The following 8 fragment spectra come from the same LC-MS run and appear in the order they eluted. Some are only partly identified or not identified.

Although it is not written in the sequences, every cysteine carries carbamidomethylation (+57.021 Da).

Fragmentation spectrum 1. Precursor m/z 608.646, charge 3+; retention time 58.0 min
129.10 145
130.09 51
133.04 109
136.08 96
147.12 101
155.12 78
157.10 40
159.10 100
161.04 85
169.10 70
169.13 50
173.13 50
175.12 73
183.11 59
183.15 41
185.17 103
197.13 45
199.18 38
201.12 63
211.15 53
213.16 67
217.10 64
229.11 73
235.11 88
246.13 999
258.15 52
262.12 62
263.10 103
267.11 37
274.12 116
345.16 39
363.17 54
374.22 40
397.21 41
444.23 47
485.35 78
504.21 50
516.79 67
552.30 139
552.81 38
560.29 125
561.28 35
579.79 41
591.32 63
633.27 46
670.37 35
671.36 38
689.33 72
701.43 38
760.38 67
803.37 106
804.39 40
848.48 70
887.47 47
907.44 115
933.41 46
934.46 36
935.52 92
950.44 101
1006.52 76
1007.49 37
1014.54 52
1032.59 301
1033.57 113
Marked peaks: y1+ +R at 175.12, y3+ +AQ at 374.22, y5+ +GE at 560.29, y6+ +E at 689.33, y7+ +N at 803.37, y8+ +F at 950.44, b2+ +LV at 213.16, y8-NH3+ at 933.41, a2+ at 185.17
Suggested sequence: LVSTVGSMVFNEGEAQR, probable, 90%
Bonds covered: 7 of 16
Source protein: Ribosome-binding protein 1 (RRBP1, Q9P2E9)
Residues whose order the peaks leave open: L1-V2, S3-V9, G13-E14, A15-Q16

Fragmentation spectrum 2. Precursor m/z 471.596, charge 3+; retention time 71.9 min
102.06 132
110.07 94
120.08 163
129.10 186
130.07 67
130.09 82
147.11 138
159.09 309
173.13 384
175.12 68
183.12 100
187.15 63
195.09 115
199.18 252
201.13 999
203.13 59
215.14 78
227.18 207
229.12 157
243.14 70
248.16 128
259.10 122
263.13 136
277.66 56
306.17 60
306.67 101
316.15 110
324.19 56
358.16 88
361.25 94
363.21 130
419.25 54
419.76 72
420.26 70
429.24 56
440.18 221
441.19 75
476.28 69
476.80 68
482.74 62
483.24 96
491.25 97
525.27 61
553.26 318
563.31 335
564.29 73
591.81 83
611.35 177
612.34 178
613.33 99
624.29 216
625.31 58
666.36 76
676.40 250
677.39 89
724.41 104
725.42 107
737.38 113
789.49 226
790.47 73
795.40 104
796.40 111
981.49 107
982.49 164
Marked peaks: y1+ +K at 147.11, y2+ +T at 248.16, y3+ +L at 361.25, y4+ +D at 476.28, y5+ +S at 563.31, y6+ +L at 676.40, y7+ +L at 789.49, b2+ +GH at 195.09, b4+ +MN at 440.18, b5+ +I at 553.26, b6+ +A at 624.29, b7+ +L at 737.38, y1-H2O+ at 129.10, y1-NH3+ at 130.09, b12-NH3++ at 625.31, a5+ at 525.27, int. LSD at 316.15, int. LLSD at 429.24, imm(H) at 110.07
Suggested sequence: GHMNIALLSDLTK, secure, 99%
Bonds covered: 10 of 12
Source protein: Thioredoxin-dependent peroxide reductase, mitochondrial (PRDX3, P30048)
Residues whose order the peaks leave open: G1-H2, M3-N4

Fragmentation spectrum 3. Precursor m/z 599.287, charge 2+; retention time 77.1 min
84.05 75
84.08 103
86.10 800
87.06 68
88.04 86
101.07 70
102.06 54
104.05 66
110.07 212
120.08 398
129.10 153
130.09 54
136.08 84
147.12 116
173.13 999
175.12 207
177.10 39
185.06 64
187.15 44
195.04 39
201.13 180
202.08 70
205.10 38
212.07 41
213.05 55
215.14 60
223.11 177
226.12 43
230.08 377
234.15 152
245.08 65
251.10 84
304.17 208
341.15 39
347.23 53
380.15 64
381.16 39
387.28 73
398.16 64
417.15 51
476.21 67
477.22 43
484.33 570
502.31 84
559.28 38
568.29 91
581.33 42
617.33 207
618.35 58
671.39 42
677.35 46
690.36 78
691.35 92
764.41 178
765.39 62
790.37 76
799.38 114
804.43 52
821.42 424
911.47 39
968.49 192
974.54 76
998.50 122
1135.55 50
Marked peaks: y1+ +R at 175.12, y4+ +DLV at 502.31, y5+ +D at 617.33, y6+ +F at 764.41, y7+ +G at 821.42, y8+ +F at 968.49, b2+ +DN at 230.08, b2-H2O+ at 212.07, b2-NH3+ at 213.05, b4-NH3+ at 417.15, a1+ at 88.04, a2+ at 202.08, imm(L/I) at 86.10, imm(N) at 87.06, imm(F) at 120.08
Suggested sequence: DNFGFDDLVR, secure, 99%
Bonds covered: 6 of 9
Source protein: HCLS1-associated protein X-1 (HAX1, O00165)
Residues whose order the peaks leave open: D1-N2, D7-V9

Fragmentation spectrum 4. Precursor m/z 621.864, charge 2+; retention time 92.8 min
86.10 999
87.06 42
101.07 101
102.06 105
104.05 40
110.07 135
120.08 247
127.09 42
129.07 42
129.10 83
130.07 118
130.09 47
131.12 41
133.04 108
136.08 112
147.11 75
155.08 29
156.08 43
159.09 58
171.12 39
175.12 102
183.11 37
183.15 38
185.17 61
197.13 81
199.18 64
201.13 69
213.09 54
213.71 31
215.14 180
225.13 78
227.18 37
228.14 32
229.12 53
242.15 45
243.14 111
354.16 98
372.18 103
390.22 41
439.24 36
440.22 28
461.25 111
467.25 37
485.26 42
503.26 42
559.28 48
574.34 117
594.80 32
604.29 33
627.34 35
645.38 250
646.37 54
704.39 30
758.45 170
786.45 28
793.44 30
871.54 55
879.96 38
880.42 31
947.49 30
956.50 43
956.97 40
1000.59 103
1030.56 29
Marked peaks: y1+ +R at 175.12, y4+ +TGG at 390.22, y5+ +A at 461.25, y6+ +I at 574.34, y7+ +A at 645.38, y8+ +I at 758.45, y9+ +L at 871.54, y10+ +E at 1000.59, b2+ +EI at 243.14, b3+ +E at 372.18, b2-H2O+ at 225.13, b4-H2O+ at 467.25, a1+ at 102.06, a2+ at 215.14, int. LI-CO at 199.18, int. LI at 227.18, imm(L/I) at 86.10
Suggested sequence: EIELIAIATGGR, secure, 99%
Bonds covered: 8 of 11
Source protein: T-complex protein 1 subunit epsilon (CCT5, P48643)
Residues whose order the peaks leave open: E1-I2, T9-G11

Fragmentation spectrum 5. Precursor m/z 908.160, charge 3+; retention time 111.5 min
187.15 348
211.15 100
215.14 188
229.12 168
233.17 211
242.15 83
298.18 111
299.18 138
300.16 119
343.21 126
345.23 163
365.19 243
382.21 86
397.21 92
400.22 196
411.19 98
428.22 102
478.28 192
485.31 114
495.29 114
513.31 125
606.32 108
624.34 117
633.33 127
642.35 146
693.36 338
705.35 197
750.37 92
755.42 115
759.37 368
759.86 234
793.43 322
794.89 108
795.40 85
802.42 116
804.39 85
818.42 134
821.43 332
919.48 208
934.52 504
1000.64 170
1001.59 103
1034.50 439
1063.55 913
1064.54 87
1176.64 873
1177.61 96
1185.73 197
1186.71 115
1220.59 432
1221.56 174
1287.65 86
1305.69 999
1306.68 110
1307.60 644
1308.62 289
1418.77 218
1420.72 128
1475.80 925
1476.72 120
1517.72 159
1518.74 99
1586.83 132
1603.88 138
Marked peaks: none made
Suggested sequence: unidentified

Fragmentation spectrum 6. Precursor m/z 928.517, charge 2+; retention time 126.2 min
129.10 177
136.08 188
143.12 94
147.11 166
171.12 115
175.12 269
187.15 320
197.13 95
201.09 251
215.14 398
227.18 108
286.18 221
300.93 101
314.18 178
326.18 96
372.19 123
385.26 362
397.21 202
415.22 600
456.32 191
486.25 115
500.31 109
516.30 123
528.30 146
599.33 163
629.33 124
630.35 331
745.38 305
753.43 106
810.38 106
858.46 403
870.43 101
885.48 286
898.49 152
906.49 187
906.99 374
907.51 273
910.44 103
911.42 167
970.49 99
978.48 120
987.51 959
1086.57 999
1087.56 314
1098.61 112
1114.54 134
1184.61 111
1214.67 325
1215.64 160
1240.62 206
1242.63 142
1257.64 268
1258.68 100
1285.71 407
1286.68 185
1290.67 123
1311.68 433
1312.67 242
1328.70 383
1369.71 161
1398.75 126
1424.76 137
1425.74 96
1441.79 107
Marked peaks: y1+ +R at 175.12, y3+ +PL at 385.26, y4+ +M at 516.30, y5+ +N at 630.35, y6+ +D at 745.38, y7+ +L at 858.46, y8+ +E at 987.51, y9+ +V at 1086.57, y10+ +K[Carbamyl] at 1257.64, y10++ at 629.33, y11+ +A at 1328.70, y12+ +I at 1441.79, b2+ +TL at 215.14, b3+ +A at 286.18, b4+ +E at 415.22, b5+ +I at 528.30, b6+ +A at 599.33, y8-NH3+ at 970.49, y10-NH3+ at 1240.62, y11-NH3+ at 1311.68, y12-NH3+ at 1424.76, b2-H2O+ at 197.13, b4-H2O+ at 397.21, b7-NH3+ at 753.43, a2+ at 187.15, a5+ at 500.31, int. AE at 201.09
Suggested sequence: TLAEIAK[Carbamyl]VELDNMPLR, probable, 90%
Bonds covered: 13 of 15
Source protein: Non-POU domain-containing octamer-binding protein (NONO, Q15233)
Residues whose order the peaks leave open: T1-L2, P14-L15

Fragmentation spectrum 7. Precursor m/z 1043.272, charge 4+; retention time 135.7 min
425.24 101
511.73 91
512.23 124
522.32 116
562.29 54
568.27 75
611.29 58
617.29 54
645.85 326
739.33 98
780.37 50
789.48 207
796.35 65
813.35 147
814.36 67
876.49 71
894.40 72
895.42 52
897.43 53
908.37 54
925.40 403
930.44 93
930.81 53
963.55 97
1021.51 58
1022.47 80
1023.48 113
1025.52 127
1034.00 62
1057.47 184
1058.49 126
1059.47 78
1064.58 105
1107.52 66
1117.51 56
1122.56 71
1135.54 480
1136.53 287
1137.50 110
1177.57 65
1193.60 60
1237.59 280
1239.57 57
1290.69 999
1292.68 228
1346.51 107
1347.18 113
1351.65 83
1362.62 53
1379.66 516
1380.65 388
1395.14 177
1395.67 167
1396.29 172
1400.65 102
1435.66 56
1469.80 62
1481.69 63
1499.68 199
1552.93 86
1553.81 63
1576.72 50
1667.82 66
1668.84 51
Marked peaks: y4+ at 522.32, y7+ +PGL at 789.48, y8+ +S at 876.49, y9+ +S at 963.55, y10+ +T at 1064.58, y11+ +E at 1193.60, y12+ +P at 1290.69, y12++ at 645.85, y15+ +DYV at 1667.82, y26+++ at 930.44, b6+ at 739.33, b7+ +G at 796.35, b8+ +E at 925.40, b9++ +P at 511.73, b10+ +L at 1135.54, b10++ at 568.27, b12+ +PF at 1379.66, b8-NH3+ at 908.37, b10-H2O+ at 1117.51, b12-NH3+ at 1362.62, b21-NH3++ at 1136.53, int. PLVD at 425.24, b9++ M+1 at 512.23
Suggested sequence: VMEHNQGEPLPFPPAGGCWSPLVDYVPETSSPGLPLHR isolated at M+2, probable, 90%
Bonds covered: 14 of 37
Source protein: Protein furry homolog-like (FRYL, O94915)
Residues whose order the peaks leave open: V1-Q6, P11-F12, P13-V23, D24-V26, P32-L34, P35-R38

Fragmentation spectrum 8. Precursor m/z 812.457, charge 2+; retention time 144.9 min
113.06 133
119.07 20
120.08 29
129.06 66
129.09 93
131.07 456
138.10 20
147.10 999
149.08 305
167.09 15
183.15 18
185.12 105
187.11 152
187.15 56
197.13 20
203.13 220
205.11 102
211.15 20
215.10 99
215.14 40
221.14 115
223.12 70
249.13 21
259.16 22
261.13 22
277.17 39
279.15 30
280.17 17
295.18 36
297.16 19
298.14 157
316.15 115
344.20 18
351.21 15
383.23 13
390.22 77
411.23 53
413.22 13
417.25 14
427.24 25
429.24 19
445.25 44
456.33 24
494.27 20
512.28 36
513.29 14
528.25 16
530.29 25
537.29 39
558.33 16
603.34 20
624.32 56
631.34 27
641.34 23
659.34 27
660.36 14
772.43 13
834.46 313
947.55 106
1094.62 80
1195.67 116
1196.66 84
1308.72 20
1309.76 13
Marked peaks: y3+ +WGK at 390.22, y4+ +F at 537.29, y5+ +S at 624.32, y7+ +PL at 834.46, y8+ +L at 947.55, y9+ +F at 1094.62, y10+ +T at 1195.67, b2+ +DV at 215.10, b3+ +T at 316.15, b4+ +L at 429.24, b5+ +T at 530.29, b4-H2O+ at 411.23, b5-H2O+ at 512.28, b6-H2O+ at 659.34, b7-H2O+ at 772.43, a2+ at 187.11, int. PLSFW at 631.34, imm(F) at 120.08
Suggested sequence: DVTLTFLPLSFWGK, secure, 99%
Bonds covered: 9 of 13
Source protein: CD109 antigen (CD109, Q6YHK3)
Residues whose order the peaks leave open: D1-V2, P8-L9, W12-K14

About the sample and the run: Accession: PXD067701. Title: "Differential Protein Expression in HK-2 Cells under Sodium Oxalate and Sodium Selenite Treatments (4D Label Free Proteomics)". Sample: Homo sapiens. Experimental condition: strain: HK-2; material: cells. The protease here was trypsin. Setup: Q Exactive, HCD.